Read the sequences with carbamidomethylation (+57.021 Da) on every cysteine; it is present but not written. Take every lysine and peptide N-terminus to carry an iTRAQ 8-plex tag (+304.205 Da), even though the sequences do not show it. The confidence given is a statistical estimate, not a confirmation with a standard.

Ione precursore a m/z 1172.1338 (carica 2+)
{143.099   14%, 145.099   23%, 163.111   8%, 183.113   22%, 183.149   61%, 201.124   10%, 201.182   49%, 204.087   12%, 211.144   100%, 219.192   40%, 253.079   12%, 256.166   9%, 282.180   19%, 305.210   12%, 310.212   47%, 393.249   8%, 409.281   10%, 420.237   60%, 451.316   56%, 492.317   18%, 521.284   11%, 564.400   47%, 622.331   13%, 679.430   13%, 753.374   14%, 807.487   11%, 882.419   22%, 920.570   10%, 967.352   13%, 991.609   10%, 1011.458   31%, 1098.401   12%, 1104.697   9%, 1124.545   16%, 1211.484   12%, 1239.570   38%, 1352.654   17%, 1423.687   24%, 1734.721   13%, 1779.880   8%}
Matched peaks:
| m/z | ion |
|---|---|
| 305.210 | tag ion |
| 420.237 | b1 |
| 451.316 | y1 |
| 521.284 | b2 |
| 564.400 | y2 |
| 622.331 | b3 |
| 679.430 | y3 |
| 753.374 | b4 |
| 807.487 | y4 |
| 882.419 | b5 |
| 920.570 | y5 |
| 991.609 | y6 |
| 1011.458 | b6 |
| 1104.697 | y7 |
| 1124.545 | b7 |
| 1239.570 | b8 |
| 1352.654 | b9 |
| 1423.687 | b10 |
| 1779.880 | b13 |
Top hit: DTTMEEIDLAIQDIK - 99%
PTMs: only the fixed ones | Molecular formula: C87[13C]14H171N23[15N]2O35S | Calculated monoisotopic mass: 2342.2501 Da | Matched intensity: 45% | Backbone bonds with an ion: 14 of 14 | From protein: Selenocysteine lyase (C7M84_001759, A0A423TSV2) | Location: 414-428 | Organism: Penaeus vannamei

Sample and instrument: Sample source (organism): Penaeus vannamei. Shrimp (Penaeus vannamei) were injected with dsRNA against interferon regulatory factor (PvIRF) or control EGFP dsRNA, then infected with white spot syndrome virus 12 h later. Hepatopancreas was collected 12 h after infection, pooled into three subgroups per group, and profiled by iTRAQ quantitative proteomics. Sample details: material: hepatopancreas; treatment: white spot syndrome virus infection; time: 12 h post infection. Peptides were produced with trypsin as the protease. Spectrometer: Q Exactive HF.